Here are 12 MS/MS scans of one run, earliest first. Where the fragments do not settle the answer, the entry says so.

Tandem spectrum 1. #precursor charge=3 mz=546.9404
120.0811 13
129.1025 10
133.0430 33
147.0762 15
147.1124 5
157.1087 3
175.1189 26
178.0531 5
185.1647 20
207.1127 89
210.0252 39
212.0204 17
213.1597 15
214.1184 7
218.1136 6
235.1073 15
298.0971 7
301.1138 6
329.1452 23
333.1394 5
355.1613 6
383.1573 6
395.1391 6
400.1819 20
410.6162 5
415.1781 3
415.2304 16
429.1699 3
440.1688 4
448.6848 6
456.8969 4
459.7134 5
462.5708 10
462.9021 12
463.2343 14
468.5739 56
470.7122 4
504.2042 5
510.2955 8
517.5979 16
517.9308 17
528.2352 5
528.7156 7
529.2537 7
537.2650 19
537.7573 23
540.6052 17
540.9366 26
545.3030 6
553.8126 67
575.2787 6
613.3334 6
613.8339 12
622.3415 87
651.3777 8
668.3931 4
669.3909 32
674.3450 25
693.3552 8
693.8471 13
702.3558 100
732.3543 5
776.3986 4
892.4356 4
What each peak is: 175.12 is y1, 668.39 is y5, 510.30 is y8++, 553.81 is y9++, 622.34 is y10++, 415.23 is y10+++, 702.36 is y11++, 468.57 is y11+++, 517.60 is y12+++, 235.11 is b2, 395.14 is b3, 429.17 is b7++, 732.35 is b12++, 157.11 is y1-H2O, 545.30 is y9-NH3++, 613.33 is y10-H2O++, 613.83 is y10-NH3++, 693.36 is y11-H2O++, 693.85 is y11-NH3++, 301.11 is b5-H2O++, 207.11 is a2, 540.61 is p-H2O+++, 540.94 is p-NH3+++, 298.10 is int(C[+57.0215]H), 120.08 is imm. F, 133.04 is imm. C(cam), 517.93 is y12+++ isotope, 669.39 is y5 isotope
Potential peptides: {"SFC[+57.0215]HSTHLTVHRR as its M+1 isotope": "very high"}
Explained intensity: 65%; Backbone bonds with an ion: 8 of 12; Source protein: Zinc finger protein 8 (ZNF8, P17098); Protein's organism: Homo sapiens

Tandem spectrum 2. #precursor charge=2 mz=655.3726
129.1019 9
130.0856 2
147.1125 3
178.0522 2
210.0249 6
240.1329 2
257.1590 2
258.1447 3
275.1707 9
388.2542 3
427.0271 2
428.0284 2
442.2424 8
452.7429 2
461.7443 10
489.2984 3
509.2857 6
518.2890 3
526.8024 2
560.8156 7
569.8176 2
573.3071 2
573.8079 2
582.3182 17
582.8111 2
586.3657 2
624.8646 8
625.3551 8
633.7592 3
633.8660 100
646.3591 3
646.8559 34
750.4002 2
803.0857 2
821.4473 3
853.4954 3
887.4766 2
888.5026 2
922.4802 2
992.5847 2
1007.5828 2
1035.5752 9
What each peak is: 147.11 is y1, 275.17 is y2, 388.25 is y3, 489.30 is y4, 442.24 is b4, 750.40 is b6, 821.45 is b7, 922.48 is b8, 461.74 is b8++, 1035.58 is b9, 518.29 is b9++, 582.32 is b10++, 129.10 is y1-H2O, 130.09 is y1-NH3, 257.16 is y2-H2O, 258.14 is y2-NH3, 452.74 is b8-H2O++, 509.29 is b9-H2O++, 573.31 is b10-H2O++, 573.81 is b10-NH3++, 646.36 is p-H2O++, 646.86 is p-NH3++
Potential peptides: {"RLGDK[+43.0058]HATLQK": "moderate", "[+43.0058]-RLGDKHATLQK": "very low"}
Source protein: Transcription intermediary factor 1-beta (TRIM28, Q13263); Protein's organism: Homo sapiens

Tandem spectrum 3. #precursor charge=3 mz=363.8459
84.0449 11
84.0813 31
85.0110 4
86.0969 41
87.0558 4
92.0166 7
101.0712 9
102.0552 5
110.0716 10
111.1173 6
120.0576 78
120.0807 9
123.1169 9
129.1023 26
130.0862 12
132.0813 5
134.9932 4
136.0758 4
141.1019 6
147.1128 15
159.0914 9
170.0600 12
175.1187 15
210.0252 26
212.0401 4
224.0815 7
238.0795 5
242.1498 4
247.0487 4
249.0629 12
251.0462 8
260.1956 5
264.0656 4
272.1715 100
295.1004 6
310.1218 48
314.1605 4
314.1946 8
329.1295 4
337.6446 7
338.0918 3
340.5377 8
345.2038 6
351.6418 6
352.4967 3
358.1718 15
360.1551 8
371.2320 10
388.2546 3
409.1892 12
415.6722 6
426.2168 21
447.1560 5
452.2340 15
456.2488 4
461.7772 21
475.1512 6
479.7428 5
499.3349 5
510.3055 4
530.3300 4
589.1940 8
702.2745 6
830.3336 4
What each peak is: 147.11 is y1, 260.20 is y2, 388.25 is y3, 338.09 is b3, 475.15 is b4, 238.08 is b4++, 589.19 is b5, 295.10 is b5++, 702.27 is b6, 351.64 is b6++, 830.33 is b7, 415.67 is b7++, 129.10 is y1-H2O, 130.09 is y1-NH3, 371.23 is y3-NH3, 447.16 is a4, 358.17 is p-NH3+++, 84.04 is imm. Q-NH3, 84.08 is imm. K-NH3, 86.10 is imm. L/I, 87.06 is imm. N, 101.07 is imm. Q, 110.07 is imm. H
Potential peptides: {"C[+39.9949]GHHNLQLK": "moderate"}

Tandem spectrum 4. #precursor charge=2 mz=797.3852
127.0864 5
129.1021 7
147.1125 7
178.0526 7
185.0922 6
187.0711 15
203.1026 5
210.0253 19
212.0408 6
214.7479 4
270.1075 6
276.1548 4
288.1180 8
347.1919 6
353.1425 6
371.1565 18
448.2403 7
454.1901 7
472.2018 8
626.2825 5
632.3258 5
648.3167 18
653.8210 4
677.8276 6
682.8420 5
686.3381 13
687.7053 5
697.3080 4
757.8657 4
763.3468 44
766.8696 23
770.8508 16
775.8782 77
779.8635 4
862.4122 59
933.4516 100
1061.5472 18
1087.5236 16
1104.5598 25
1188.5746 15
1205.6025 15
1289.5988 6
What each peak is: 147.11 is y1, 276.15 is y2, 347.19 is y3, 448.24 is y4, 648.32 is y6, 763.35 is y7, 862.41 is y8, 933.45 is y9, 1104.56 is y10, 1205.60 is y11, 653.82 is y12++, 187.07 is b2, 288.12 is b3, 129.10 is y1-H2O, 1087.52 is y10-NH3, 1188.57 is y11-NH3, 270.11 is b3-H2O, 371.16 is b4-H2O, 472.20 is b5-H2O, 185.09 is int(TT-H2O), 203.10 is int(TT)
Potential peptides: {"GETTTK[+43.0058]AVDAETAEK": "high"}
Explained intensity: 62%; Backbone bonds with an ion: 12 of 14; Source protein: Immunoglobulin G-binding protein G (spg, P06654); Protein's organism: Streptococcus sp.

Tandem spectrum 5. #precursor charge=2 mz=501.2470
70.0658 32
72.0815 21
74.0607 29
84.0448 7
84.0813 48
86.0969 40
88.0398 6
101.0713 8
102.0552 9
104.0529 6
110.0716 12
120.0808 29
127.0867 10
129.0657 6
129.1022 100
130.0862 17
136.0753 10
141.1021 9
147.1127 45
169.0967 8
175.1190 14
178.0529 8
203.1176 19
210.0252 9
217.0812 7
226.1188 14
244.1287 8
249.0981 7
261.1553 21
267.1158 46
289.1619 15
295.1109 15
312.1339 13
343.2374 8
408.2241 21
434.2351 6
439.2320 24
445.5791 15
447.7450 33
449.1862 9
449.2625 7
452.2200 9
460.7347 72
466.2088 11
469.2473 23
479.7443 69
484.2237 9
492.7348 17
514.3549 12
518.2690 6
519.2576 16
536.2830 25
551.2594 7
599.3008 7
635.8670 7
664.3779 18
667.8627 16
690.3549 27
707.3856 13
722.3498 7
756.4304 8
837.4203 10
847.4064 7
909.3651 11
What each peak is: 147.11 is y1, 261.16 is y2, 408.22 is y3, 536.28 is y4, 707.39 is y5, 295.11 is b2, 466.21 is b3, 129.10 is y1-H2O, 130.09 is y1-NH3, 244.13 is y2-NH3, 518.27 is y4-H2O, 519.26 is y4-NH3, 690.35 is y5-NH3, 837.42 is y6-NH3, 449.19 is b3-NH3, 267.12 is a2, 469.25 is p-CH4SO++, 492.73 is p-NH3++, 84.04 is imm. Q-NH3, 84.08 is imm. K-NH3, 101.07 is imm. Q, 104.05 is imm. M, 120.08 is imm. F
Potential peptides: {"M[+15.9949]FK[+43.0058]QFNK": "high"}
Explained intensity: 45%; Backbone bonds with an ion: 5 of 6; Source protein: Transcription intermediary factor 1-beta (TRIM28, Q13263); Protein's organism: Homo sapiens

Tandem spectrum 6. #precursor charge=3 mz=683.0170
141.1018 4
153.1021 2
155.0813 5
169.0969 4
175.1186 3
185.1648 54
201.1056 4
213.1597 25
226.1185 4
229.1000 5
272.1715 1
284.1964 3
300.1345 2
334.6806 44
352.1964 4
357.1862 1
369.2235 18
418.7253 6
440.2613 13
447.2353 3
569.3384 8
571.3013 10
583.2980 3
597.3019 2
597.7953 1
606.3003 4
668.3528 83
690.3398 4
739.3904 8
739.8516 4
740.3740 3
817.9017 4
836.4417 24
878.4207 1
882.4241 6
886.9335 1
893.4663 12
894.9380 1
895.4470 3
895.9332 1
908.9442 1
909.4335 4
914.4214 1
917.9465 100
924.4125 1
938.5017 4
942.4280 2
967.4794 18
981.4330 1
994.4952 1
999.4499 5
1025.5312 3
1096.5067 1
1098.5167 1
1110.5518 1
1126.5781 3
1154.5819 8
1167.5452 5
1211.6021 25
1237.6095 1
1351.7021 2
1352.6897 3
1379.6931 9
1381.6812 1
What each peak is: 175.12 is y1, 272.17 is y2, 369.22 is y3, 440.26 is y4, 571.30 is y5, 668.35 is y6, 334.68 is y6++, 739.39 is y7, 836.44 is y8, 418.73 is y8++, 893.47 is y9, 447.24 is y9++, 739.85 is y15++, 817.90 is y16++, 882.42 is y17++, 917.95 is y18++, 967.48 is y19++, 213.16 is b2, 284.20 is b3, 569.34 is b5, 938.50 is b9, 1025.53 is b10, 1154.58 is b11, 1211.60 is b12, 606.30 is b12++, 1379.69 is b14, 690.34 is b14++, 352.20 is y3-NH3, 908.94 is y18-H2O++, 909.43 is y18-NH3++, 597.30 is b12-H2O++, 597.80 is b12-NH3++, 185.16 is a2, 1126.58 is a11, 1351.70 is a14, 141.10 is int(PA-CO), 155.08 is int(PG), 169.10 is int(PA), 201.11 is int(PM-CO), 226.12 is int(GPA), 229.10 is int(PM), 300.13 is int(APM), 357.19 is int(AER)
Potential peptides: {"IVAERPGTNST[+27.9949]GPAPMAPPR": "moderate", "IVAERPGTNS[+27.9949]TGPAPMAPPR": "very low"}
Source protein: Transcription intermediary factor 1-beta (TRIM28, Q13263); Protein's organism: Homo sapiens

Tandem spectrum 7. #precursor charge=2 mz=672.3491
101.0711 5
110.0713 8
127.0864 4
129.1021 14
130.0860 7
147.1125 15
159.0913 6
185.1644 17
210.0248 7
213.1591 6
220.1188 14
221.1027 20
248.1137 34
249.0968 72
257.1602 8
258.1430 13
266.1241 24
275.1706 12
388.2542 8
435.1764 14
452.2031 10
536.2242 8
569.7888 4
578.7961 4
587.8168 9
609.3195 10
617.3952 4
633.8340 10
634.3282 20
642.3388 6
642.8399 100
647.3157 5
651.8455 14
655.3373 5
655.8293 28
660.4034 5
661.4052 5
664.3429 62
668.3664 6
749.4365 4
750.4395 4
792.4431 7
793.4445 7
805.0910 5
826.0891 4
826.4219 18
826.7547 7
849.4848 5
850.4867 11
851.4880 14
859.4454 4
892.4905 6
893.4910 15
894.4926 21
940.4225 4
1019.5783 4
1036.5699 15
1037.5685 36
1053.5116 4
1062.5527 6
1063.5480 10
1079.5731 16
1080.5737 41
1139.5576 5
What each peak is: 147.11 is y1, 275.17 is y2, 388.25 is y3, 660.40 is y5, 892.49 is y7, 266.12 is b2, 452.20 is b3, 129.10 is y1-H2O, 130.09 is y1-NH3, 257.16 is y2-H2O, 258.14 is y2-NH3, 248.11 is b2-H2O, 249.10 is b2-NH3, 435.18 is b3-NH3, 536.22 is b4-NH3, 101.07 is a1, 110.07 is imm. H, 159.09 is imm. W
Potential peptides: {"QHWTMTK[+43.0058]IQK": "high"}
Explained intensity: 30%; Backbone bonds with an ion: 6 of 9; Source protein: Transcription intermediary factor 1-beta (TRIM28, Q13263); Protein's organism: Homo sapiens

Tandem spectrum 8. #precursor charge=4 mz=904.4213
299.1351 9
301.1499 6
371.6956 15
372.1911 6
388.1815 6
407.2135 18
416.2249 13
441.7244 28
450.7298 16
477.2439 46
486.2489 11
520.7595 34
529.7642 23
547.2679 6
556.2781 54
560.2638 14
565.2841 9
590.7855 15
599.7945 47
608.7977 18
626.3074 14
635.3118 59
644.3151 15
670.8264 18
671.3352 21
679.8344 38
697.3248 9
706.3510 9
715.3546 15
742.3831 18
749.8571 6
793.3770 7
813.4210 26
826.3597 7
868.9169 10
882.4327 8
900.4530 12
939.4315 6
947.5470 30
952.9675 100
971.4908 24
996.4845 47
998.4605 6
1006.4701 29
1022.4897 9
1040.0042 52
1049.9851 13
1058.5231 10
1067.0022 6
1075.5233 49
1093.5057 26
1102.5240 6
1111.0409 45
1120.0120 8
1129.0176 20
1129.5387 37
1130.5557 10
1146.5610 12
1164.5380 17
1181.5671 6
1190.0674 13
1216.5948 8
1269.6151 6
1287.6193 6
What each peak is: 793.38 is y13++, 1006.47 is y19++, 1049.99 is y20++, 1093.51 is y21++, 1129.02 is y22++, 1164.54 is y23++, 416.22 is b4, 742.38 is b8, 371.70 is b8++, 813.42 is b9, 407.21 is b9++, 900.45 is b10, 450.73 is b10++, 971.49 is b11, 486.25 is b11++, 1058.52 is b12, 529.76 is b12++, 565.28 is b13++, 1216.59 is b14, 608.80 is b14++, 1287.62 is b15, 644.32 is b15++, 679.83 is b16++, 715.35 is b17++, 1120.01 is y22-H2O++, 441.72 is b10-H2O++, 477.24 is b11-H2O++, 520.76 is b12-H2O++, 556.28 is b13-H2O++, 599.79 is b14-H2O++, 1269.62 is b15-H2O, 635.31 is b15-H2O++, 670.83 is b16-H2O++, 706.35 is b17-H2O++, 299.14 is int(P[+15.9949]AGG), 301.15 is int(SAAA)
Potential peptides: {"RSTAPSAAASASASAAASSP[+15.9949]AGGGAEALELLEHC[+57.0215]GVC[+57.0215]R": "very low", "RSTAPSAAASASASAAASSPAGGGAEALELLEH[+15.9949]C[+57.0215]GVC[+57.0215]R": "very low"}

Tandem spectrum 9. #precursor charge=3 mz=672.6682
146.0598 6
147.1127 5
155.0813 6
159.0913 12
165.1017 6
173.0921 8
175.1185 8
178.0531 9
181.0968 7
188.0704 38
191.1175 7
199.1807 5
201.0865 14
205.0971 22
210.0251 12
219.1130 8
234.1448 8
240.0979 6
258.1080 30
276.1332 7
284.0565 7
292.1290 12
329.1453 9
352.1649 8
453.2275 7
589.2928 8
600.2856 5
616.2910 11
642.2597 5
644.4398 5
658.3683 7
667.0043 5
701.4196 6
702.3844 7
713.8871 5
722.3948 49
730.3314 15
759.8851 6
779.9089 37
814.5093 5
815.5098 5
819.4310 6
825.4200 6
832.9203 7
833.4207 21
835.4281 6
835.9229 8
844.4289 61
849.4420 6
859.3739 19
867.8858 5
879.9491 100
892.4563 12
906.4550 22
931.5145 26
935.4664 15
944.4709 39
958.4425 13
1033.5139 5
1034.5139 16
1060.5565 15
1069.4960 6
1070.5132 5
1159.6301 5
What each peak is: 205.10 is y1, 352.16 is y2, 931.51 is y8, 1060.56 is y9, 1159.63 is y10, 658.37 is y11++, 722.39 is y12++, 779.91 is y13++, 844.43 is y14++, 879.95 is y15++, 944.47 is y16++, 258.11 is b3, 329.15 is b4, 832.92 is b16++, 906.46 is b17++, 713.89 is y12-NH3++, 835.43 is y14-H2O++, 835.92 is y14-NH3++, 935.47 is y16-H2O++, 240.10 is b3-H2O, 173.09 is int(AE-CO), 201.09 is int(AE), 159.09 is imm. W
Potential peptides: {"GAEAEDQRVEGGVRPLFW": "very high"}
Explained intensity: 59%; Backbone bonds with an ion: 11 of 17; Source protein: Zinc finger protein 589 (ZNF589, Q86UQ0); Protein's organism: Homo sapiens; Peptide ends: one end was not made by the enzyme

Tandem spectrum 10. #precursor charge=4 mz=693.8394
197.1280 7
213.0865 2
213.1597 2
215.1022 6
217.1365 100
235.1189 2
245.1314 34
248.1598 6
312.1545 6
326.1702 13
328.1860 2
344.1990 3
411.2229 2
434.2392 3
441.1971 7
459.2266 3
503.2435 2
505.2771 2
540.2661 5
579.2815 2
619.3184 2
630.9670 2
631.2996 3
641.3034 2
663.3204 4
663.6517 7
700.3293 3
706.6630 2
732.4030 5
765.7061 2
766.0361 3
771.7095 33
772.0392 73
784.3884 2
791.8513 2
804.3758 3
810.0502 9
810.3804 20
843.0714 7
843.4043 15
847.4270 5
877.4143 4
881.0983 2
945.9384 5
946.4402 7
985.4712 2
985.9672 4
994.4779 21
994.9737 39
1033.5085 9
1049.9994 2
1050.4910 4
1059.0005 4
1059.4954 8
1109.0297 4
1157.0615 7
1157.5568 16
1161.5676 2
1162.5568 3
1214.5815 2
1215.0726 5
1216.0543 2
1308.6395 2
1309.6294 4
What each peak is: 248.16 is y2, 434.24 is y3, 505.28 is y4, 619.32 is y5, 732.40 is y6, 847.43 is y7, 1033.51 is y8, 1161.57 is y9, 1308.64 is y10, 877.41 is y14++, 630.97 is y15+++, 994.48 is y16++, 663.32 is y16+++, 1059.00 is y17++, 1157.06 is y19++, 771.71 is y19+++, 1214.58 is y20++, 810.05 is y20+++, 843.07 is y21+++, 245.13 is b2, 344.20 is b3, 459.23 is b4, 784.39 is b7, 985.47 is y16-H2O++, 985.97 is y16-NH3++, 1050.00 is y17-H2O++, 1050.49 is y17-NH3++, 217.14 is a2, 197.13 is int(PV), 213.09 is int(DP), 213.16 is int(IV), 215.10 is int(VD), 235.12 is int(PH), 312.15 is int(VDP), 326.17 is int(PVE), 328.19 is int(IVD), 411.22 is int(VDPV), 441.20 is int(DPVE), 631.30 is y15+++ isotope, 663.65 is y16+++ isotope, 772.04 is y19+++ isotope, 810.38 is y20+++ isotope, 843.40 is y21+++ isotope, 994.97 is y16++ isotope, 1059.50 is y17++ isotope, 1157.56 is y19++ isotope, 1215.07 is y20++ isotope
Potential peptides: {"MIVDPVEPHGEMKFQWDLNAWTK as its M+1 isotope": "high"}
Explained intensity: 91%; Backbone bonds with an ion: 16 of 22; Source protein: Transcription intermediary factor 1-beta (TRIM28, Q13263); Protein's organism: Homo sapiens

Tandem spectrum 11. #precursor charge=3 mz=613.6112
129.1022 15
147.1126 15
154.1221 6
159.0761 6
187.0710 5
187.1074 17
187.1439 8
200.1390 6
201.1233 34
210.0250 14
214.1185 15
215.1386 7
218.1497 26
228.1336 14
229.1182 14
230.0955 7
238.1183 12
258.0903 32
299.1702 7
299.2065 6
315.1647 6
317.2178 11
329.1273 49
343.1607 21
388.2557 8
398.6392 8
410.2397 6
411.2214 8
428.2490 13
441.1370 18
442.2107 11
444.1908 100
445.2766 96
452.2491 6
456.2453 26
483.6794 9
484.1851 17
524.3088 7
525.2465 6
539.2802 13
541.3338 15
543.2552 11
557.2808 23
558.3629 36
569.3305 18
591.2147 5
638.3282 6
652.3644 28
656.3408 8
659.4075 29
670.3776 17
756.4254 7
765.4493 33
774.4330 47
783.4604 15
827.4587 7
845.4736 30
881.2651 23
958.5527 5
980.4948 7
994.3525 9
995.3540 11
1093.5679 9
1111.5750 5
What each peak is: 147.11 is y1, 218.15 is y2, 317.22 is y3, 388.26 is y4, 445.28 is y5, 558.36 is y6, 659.41 is y7, 774.43 is y8, 845.47 is y9, 958.55 is y10, 229.12 is b2, 343.16 is b3, 881.27 is b7, 994.35 is b8, 129.10 is y1-H2O, 200.14 is y2-H2O, 299.21 is y3-H2O, 428.25 is y5-NH3, 541.33 is y6-NH3, 756.43 is y8-H2O, 827.46 is y9-H2O, 201.12 is a2, 315.16 is a3, 159.08 is int(AD-CO), 187.07 is int(AD), 187.14 is int(TL-CO), 215.14 is int(TL), 228.13 is int(LN), 299.17 is int(GAVA), 995.35 is b8 isotope
Potential peptides: {"DLNC[+57.0215]VPEIADTLGAVAK and an iron(III) ion in place of three protons (+52.911 Da), position not fixed by the fragments": "high"}
Source protein: Protein arginine N-methyltransferase 5 (PRMT5, O14744); Protein's organism: Homo sapiens

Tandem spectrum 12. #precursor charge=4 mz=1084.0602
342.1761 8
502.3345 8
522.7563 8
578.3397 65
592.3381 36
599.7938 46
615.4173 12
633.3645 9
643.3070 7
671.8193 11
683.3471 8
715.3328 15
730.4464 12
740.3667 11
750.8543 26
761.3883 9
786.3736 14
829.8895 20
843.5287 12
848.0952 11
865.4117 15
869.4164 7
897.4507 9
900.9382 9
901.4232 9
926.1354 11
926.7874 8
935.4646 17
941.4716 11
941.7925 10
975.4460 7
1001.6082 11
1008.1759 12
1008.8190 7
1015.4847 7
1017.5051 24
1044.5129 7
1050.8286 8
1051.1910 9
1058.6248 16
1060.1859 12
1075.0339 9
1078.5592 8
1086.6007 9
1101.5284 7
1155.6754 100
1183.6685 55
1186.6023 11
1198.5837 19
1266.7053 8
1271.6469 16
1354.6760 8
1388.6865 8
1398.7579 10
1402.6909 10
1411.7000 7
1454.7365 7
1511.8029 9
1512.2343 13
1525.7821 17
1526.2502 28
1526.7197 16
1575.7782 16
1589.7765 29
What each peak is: 502.33 is y4, 615.42 is y5, 730.45 is y6, 843.53 is y7, 1001.61 is y9, 1058.62 is y10, 1155.68 is y11, 578.34 is y11++, 1398.76 is y13, 1078.56 is b18++, 1186.60 is b20++, 1411.70 is b24++, 941.47 is b24+++, 1017.51 is b26+++, 1589.78 is b27++, 1060.19 is b27+++, 1266.71 is y12-NH3, 633.36 is y12-H2O++, 740.37 is b12-NH3++, 1575.78 is b13-H2O, 1402.69 is b24-H2O++, 761.39 is int(PC[+57.0215]RPLH)
Potential peptides: {"VLLALFC[+57.0215]HEPC[+57.0215]RPLHQLATDS[+27.9949]TFSLDQPGGTLDLTLIR": "very low", "VLLALFC[+57.0215]HEPC[+57.0215]RPLHQLATDSTFS[+27.9949]LDQPGGTLDLTLIR": "very low", "VLLALFC[+57.0215]HEPC[+57.0215]RPLHQLATDST[+27.9949]FSLDQPGGTLDLTLIR": "very low"}

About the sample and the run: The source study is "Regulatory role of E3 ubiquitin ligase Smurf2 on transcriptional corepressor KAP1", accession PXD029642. Derived from Homo sapiens. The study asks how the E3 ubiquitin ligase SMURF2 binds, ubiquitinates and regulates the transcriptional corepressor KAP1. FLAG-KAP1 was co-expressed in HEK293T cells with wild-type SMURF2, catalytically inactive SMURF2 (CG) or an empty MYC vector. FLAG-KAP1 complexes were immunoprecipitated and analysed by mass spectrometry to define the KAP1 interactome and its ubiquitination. The sample: strain: HEK293T; material: cells; genotype: FLAG-KAP1 overexpression. Proteolysis was carried out with trypsin. Instrument used: Q Exactive. Fragmentation used: HCD.